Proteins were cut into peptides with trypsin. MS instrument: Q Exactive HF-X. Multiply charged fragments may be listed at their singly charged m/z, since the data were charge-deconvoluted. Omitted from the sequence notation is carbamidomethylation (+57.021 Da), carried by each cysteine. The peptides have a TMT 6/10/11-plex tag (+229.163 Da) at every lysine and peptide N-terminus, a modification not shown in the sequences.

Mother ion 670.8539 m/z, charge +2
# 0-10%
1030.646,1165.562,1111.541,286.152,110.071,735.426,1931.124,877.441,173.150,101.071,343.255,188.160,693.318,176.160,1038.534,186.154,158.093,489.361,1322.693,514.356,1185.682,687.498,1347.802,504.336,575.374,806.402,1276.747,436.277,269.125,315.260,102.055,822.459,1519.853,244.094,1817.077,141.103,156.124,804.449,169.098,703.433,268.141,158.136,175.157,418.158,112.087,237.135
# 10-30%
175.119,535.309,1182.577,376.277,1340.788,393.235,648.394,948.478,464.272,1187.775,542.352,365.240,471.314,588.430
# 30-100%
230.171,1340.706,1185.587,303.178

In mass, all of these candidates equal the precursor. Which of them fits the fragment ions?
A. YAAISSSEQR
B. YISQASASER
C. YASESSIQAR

The answer is YAAISSSEQR, option A. Count of matched b and y ions: 13 for A, 3 for B and 5 for C.

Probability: 99%
Identified fragments:
immonium Q 101.071
immonium E 102.055
immonium R-NH3 112.087
y_1-NH3+ 158.093
y_1+ 175.119
whole tag 230.171
y_2-NH3+ 286.152
y_2+ 303.178
a_1+ 365.240
b_1+ 393.235
a_2+ 436.277
b_2+ 464.272
b_3+ 535.309
b_4+ 648.394
y_6+ 693.318
b_5+ 735.426
b_6-H2O+ 804.449
y_7+ 806.402
b_6+ 822.459
y_8+ 877.441
y_9+ 948.478
b_8+ 1038.534
p+ 1340.706